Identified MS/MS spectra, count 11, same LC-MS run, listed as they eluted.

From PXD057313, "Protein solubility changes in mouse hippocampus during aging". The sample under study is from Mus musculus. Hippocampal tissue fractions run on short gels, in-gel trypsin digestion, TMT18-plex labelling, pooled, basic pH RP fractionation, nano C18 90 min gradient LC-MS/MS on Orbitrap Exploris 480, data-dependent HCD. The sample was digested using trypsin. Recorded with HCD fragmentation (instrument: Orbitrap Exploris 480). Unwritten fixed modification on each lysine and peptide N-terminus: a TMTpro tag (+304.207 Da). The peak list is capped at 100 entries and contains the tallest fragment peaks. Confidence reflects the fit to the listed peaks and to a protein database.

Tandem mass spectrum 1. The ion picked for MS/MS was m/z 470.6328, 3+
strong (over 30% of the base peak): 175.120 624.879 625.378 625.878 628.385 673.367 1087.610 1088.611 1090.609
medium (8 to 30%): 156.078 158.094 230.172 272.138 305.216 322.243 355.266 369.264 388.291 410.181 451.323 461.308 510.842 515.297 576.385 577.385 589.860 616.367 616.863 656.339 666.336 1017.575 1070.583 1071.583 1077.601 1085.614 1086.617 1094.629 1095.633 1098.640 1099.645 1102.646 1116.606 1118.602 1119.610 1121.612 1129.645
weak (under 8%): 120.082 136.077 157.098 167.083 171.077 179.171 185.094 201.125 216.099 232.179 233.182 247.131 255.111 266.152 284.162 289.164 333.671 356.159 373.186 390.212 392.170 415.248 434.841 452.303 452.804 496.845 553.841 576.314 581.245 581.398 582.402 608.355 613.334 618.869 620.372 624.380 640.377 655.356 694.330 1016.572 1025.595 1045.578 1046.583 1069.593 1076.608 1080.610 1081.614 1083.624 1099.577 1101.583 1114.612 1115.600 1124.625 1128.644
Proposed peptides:
- KPSVTNR | 99%
Intensity explained: 19%
Labelled peaks: 158.094 = y1-NH3; 175.120 = y1; 272.138 = y2-NH3; 289.164 = y2; 305.216 = whole tag; 369.264 = b1 2+; 373.186 = y3-NH3; 390.212 = y3; 452.303 = b3-H2O 2+; 452.804 = b3-H2O 2+ iso1; 461.308 = b3 2+; 510.842 = b4 2+; 576.314 = y5; 655.356 = y6-H2O; 656.339 = y6-NH3; 673.367 = y6

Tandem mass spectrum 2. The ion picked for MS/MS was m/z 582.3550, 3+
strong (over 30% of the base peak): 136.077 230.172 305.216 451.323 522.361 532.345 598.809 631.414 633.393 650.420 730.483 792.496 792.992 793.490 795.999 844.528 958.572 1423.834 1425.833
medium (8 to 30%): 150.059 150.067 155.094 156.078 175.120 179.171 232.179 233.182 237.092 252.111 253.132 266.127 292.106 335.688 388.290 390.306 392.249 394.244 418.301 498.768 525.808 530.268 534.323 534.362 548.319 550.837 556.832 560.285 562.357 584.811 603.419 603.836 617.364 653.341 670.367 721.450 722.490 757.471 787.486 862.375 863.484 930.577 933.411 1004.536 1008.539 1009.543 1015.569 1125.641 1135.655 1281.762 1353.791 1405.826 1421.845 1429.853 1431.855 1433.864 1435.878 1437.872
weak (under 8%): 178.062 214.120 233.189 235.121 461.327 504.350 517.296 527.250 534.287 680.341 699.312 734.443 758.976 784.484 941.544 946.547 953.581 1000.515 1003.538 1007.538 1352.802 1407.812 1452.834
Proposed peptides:
- INVVNNHQAK | 99%
Intensity explained: 33%
Labelled peaks: 305.216 = whole tag; 390.306 = a1; 394.244 = y4 2+; 418.301 = b1; 451.323 = y1; 504.350 = a2; 522.361 = y2; 532.345 = b2; 548.319 = b7 2+; 603.419 = a3; 603.836 = b8-NH3 2+; 631.414 = b3; 633.393 = y3-NH3; 650.420 = y3; 730.483 = b4; 787.486 = y4; 844.528 = b5; 930.577 = a6; 941.544 = b6-NH3; 958.572 = b6; 1015.569 = y6

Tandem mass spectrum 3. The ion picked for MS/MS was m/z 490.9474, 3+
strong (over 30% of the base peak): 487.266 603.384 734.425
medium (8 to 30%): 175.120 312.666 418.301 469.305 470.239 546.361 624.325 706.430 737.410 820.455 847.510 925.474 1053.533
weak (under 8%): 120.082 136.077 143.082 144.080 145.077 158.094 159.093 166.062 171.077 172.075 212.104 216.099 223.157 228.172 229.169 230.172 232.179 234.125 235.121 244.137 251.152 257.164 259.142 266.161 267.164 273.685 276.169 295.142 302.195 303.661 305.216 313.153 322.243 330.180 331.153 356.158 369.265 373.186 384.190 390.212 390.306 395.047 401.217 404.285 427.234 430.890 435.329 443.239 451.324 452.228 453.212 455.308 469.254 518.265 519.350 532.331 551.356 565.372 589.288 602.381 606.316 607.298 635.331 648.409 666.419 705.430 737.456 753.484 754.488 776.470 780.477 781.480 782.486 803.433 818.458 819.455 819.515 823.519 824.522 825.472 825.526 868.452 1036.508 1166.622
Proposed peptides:
- IQGMLHPNTR | 99%
Intensity explained: 71%
Labelled peaks: 158.094 = y1-NH3; 175.120 = y1; 212.104 = int PN; 216.099 = int NT; 223.157 = int LH-CO; 235.121 = int HP; 244.137 = y4 2+; 251.152 = int LH; 259.142 = y2-NH3; 276.169 = y2; 295.142 = int PNT-H2O; 303.661 = y5-H2O 2+; 305.216 = whole tag; 312.666 = y5 2+; 313.153 = int PNT; 373.186 = y3-NH3; 390.212 = y3; 390.306 = a1; 418.301 = b1; 469.254 = y4-H2O; 470.239 = y4-NH3; 487.266 = y4; 518.265 = y9-H2O 2+; 546.361 = b2; 603.384 = b3; 606.316 = y5-H2O; 607.298 = y5-NH3; 624.325 = y5; 706.430 = a4; 734.425 = b4; 737.410 = y6; 819.515 = a5; 847.510 = b5; 868.452 = y7; 925.474 = y8; 1036.508 = y9-NH3; 1053.533 = y9

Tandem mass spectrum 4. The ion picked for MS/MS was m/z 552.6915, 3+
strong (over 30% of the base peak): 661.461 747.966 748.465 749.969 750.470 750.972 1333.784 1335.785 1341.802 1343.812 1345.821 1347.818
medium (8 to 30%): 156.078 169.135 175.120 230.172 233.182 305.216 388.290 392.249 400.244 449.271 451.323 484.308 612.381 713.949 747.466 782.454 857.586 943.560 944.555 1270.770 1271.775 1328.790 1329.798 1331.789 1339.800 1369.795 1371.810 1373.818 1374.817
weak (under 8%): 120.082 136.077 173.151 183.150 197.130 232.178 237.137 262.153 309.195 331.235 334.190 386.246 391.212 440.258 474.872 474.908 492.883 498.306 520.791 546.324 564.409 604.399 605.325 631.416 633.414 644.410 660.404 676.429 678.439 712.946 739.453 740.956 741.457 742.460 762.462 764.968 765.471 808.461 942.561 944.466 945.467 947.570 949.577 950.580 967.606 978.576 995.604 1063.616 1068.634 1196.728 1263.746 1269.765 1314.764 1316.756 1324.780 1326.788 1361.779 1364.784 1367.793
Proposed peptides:
- SGPPRPVPLK | 99%
Intensity explained: 17%
Labelled peaks: 305.216 = whole tag; 331.235 = y3 2+; 392.249 = b1; 400.244 = b5 2+; 440.258 = b6-NH3 2+; 449.271 = b2; 451.323 = y1; 498.306 = b7 2+; 546.324 = b3; 564.409 = y2; 604.399 = y8 2+; 661.461 = y3; 782.454 = b5-NH3; 857.586 = y5; 967.606 = a7; 978.576 = b7-NH3; 995.604 = b7

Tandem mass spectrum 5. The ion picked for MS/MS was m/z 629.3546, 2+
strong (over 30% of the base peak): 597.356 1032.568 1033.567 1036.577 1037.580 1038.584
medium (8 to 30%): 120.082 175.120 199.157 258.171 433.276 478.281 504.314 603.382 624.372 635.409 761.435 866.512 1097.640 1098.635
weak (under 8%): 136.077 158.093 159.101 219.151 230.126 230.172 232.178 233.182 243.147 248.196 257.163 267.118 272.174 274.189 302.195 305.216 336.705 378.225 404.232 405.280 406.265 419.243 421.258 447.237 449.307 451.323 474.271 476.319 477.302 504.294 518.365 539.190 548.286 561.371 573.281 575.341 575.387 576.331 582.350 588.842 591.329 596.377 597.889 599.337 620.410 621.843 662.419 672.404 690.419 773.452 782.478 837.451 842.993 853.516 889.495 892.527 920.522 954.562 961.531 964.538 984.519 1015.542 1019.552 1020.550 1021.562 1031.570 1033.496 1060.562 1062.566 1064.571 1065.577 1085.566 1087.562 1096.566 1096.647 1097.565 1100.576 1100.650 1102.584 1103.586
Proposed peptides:
- QAVSM[+15.9949]FVR | 99%
Intensity explained: 35%
Labelled peaks: 120.082 = imm(F); 158.093 = y1-NH3; 175.120 = y1; 257.163 = y2-NH3; 274.189 = y2; 305.216 = whole tag; 404.232 = y3-NH3; 405.280 = a1; 421.258 = y3; 433.276 = b1; 476.319 = a2; 504.294 = y4-CH4SO; 504.314 = b2; 575.387 = a3; 591.329 = y5-CH4SO; 597.356 = parent-CH4SO 2+; 603.382 = b3; 662.419 = a4; 672.404 = b4-H2O; 690.419 = b4; 761.435 = y7-CH4SO; 773.452 = b5-CH4SO; 837.451 = b5; 920.522 = b6-CH4SO; 984.519 = b6; 1065.577 = b7-H2O

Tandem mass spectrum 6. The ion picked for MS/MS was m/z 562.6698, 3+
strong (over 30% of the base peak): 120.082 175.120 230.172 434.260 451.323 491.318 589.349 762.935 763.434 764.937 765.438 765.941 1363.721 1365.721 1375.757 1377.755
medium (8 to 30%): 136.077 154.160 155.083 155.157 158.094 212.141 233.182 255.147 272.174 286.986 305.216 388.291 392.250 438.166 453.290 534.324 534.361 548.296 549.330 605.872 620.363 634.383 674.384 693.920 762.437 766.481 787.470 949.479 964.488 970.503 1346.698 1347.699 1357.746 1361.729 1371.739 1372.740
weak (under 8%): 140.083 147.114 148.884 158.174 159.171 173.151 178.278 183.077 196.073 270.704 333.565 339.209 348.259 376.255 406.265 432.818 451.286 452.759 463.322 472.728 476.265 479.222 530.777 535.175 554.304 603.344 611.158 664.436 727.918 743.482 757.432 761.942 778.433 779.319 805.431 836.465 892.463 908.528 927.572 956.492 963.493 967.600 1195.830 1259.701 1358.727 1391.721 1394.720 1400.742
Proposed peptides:
- KGSSELGFPR | 99%
Intensity explained: 20%
Labelled peaks: 120.082 = imm(F); 158.094 = y1-NH3; 175.120 = y1; 255.147 = y2-NH3; 272.174 = y2; 305.216 = whole tag; 476.265 = y4; 549.330 = b5 2+; 589.349 = y5; 605.872 = b6 2+; 634.383 = b7 2+; 805.431 = y7; 892.463 = y8; 949.479 = y9

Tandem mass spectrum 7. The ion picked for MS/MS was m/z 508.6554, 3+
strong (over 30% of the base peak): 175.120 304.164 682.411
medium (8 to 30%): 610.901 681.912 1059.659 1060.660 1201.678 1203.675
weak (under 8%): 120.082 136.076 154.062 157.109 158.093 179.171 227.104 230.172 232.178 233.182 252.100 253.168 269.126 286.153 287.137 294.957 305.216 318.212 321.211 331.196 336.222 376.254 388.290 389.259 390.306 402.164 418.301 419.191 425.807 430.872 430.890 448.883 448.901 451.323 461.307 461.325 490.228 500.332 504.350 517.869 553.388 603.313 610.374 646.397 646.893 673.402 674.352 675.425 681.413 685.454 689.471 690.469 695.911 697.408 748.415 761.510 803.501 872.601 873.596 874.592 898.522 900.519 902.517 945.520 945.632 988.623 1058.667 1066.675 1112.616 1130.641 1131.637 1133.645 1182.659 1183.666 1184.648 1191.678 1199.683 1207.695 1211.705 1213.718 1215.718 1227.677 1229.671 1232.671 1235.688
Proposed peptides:
- IKALADER | 99%
Intensity explained: 42%
Labelled peaks: 157.109 = y1-H2O; 158.093 = y1-NH3; 175.120 = y1; 286.153 = y2-H2O; 287.137 = y2-NH3; 304.164 = y2; 305.216 = whole tag; 390.306 = a1; 402.164 = y3-NH3; 418.301 = b1; 419.191 = y3; 425.807 = b2 2+; 461.325 = b3 2+; 490.228 = y4; 504.350 = int KA; 517.869 = b4 2+; 553.388 = b5 2+; 603.313 = y5; 610.901 = b6 2+; 674.352 = y6; 675.425 = b7 2+

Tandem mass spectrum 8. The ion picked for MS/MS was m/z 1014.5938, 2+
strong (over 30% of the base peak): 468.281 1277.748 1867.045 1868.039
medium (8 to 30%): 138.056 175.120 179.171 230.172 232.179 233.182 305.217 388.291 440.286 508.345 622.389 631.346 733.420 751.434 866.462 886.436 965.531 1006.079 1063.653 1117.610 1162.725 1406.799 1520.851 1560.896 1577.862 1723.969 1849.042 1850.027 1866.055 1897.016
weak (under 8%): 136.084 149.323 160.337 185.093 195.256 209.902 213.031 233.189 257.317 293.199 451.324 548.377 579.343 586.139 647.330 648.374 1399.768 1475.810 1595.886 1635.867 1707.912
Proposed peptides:
- YYKVDENGK | 99%
Intensity explained: 41%
Labelled peaks: 305.217 = whole tag; 440.286 = a1; 451.324 = y1; 468.281 = b1; 508.345 = y2; 622.389 = y3; 631.346 = b2; 733.420 = y4-H2O; 751.434 = y4; 866.462 = y5; 965.531 = y6; 1006.079 = parent-NH3 2+; 1063.653 = b3; 1162.725 = b4; 1277.748 = b5; 1406.799 = b6; 1520.851 = b7; 1560.896 = y8; 1577.862 = b8

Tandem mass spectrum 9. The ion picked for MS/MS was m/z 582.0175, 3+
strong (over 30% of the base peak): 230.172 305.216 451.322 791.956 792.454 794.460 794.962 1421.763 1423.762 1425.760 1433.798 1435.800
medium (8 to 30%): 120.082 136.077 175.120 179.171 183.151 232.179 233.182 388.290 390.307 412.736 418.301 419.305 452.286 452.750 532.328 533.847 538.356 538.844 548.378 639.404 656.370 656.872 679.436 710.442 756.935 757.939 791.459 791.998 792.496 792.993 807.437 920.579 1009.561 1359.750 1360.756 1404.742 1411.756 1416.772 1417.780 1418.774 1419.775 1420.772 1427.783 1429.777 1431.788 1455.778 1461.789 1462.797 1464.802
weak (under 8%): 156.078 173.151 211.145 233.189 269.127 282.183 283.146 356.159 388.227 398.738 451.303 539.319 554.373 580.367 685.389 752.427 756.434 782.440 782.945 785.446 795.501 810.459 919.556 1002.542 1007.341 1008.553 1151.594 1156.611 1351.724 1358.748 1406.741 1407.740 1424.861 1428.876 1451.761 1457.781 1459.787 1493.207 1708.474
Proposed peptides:
- FSERPLATSK | 90%
Intensity explained: 16%
Labelled peaks: 120.082 = imm(F); 305.216 = whole tag; 412.736 = b4 2+; 451.322 = y1; 452.286 = b1; 452.750 = b5-NH3 2+; 538.356 = y2; 538.844 = y7 2+; 539.319 = b2; 639.404 = y3; 710.442 = y4; 807.437 = b4-NH3; 920.579 = y6

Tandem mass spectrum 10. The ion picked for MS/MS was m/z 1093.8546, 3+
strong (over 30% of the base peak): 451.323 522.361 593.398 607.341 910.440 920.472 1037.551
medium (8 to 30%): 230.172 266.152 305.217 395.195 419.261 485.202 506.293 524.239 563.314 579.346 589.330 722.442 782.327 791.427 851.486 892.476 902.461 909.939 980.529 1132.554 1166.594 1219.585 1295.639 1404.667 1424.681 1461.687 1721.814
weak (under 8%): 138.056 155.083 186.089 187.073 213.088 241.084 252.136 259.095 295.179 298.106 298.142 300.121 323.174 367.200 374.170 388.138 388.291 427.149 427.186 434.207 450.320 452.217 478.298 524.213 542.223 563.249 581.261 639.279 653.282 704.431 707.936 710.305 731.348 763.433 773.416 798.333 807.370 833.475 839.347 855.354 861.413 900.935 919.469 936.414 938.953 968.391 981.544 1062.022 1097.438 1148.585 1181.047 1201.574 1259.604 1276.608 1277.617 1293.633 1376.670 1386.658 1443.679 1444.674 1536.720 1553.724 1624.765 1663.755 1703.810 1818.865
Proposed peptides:
- NSTPSEPDSGQGPPAEEEEGEEEAAK | 99%
Intensity explained: 84%
Labelled peaks: 155.083 = int GP; 186.089 = int GQ; 187.073 = int EG; 213.088 = int PD; 241.084 = int EE-H2O; 252.136 = int GPP; 259.095 = int EE; 266.152 = int PPA; 298.142 = int PAE; 300.121 = int PDS; 305.217 = whole tag; 323.174 = int GPPA; 388.138 = int EEE; 395.195 = int PPAE; 419.261 = b1; 427.186 = int PAEE; 451.323 = y1; 478.298 = a2; 485.202 = int PDSGQ; 506.293 = b2; 522.361 = y2; 524.239 = int PPAEE; 542.223 = int PDSGQG; 579.346 = a3; 589.330 = b3-H2O; 593.398 = y3; 607.341 = b3; 653.282 = int PPAEEE; 704.431 = y4-H2O; 722.442 = y4; 763.433 = a5; 773.416 = b5-H2O; 791.427 = b5; 833.475 = y5-H2O; 851.486 = y5; 861.413 = y13 2+; 892.476 = a6; 900.935 = y14-H2O 2+; 902.461 = b6-H2O; 909.939 = y14 2+; 910.440 = y14 2+ iso1; 920.472 = b6; 980.529 = y6; 1037.551 = y7; 1132.554 = b8; 1148.585 = y8-H2O; 1166.594 = y8; 1201.574 = b9-H2O; 1219.585 = b9; 1276.608 = b10; 1277.617 = y9-H2O; 1295.639 = y9; 1376.670 = a11; 1386.658 = b11-H2O; 1404.667 = b11; 1424.681 = y10; 1443.679 = b12-H2O; 1444.674 = b12-NH3; 1461.687 = b12; 1553.724 = y11; 1624.765 = y12; 1703.810 = y13-H2O; 1721.814 = y13; 1818.865 = y14

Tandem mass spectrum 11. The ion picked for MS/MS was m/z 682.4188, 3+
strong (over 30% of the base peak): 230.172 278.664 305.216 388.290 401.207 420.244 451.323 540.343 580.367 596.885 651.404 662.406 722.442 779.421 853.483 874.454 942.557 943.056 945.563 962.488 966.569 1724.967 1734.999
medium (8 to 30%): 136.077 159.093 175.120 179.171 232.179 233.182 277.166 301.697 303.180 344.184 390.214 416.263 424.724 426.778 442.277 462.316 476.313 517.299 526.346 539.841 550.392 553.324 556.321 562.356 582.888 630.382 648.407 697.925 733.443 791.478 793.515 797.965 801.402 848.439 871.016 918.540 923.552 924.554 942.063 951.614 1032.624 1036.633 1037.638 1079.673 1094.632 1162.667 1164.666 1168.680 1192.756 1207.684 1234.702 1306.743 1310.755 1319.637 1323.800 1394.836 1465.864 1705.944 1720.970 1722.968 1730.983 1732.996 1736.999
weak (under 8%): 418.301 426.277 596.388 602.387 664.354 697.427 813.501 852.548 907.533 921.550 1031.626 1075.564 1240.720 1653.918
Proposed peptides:
- DKVQLMAAEK | 99%
Intensity explained: 41%
Labelled peaks: 305.216 = whole tag; 420.244 = b1; 426.778 = b2 2+; 451.323 = y1; 476.313 = b3 2+; 540.343 = b4 2+; 562.356 = y2-H2O; 580.367 = y2; 596.885 = b5 2+; 651.404 = y3; 662.406 = b6 2+; 697.925 = b7 2+; 722.442 = y4; 733.443 = b8 2+; 797.965 = b9 2+; 813.501 = y9 2+; 852.548 = b2; 853.483 = y5; 951.614 = b3; 966.569 = y6; 1079.673 = b4; 1094.632 = y7; 1192.756 = b5; 1323.800 = b6; 1394.836 = b7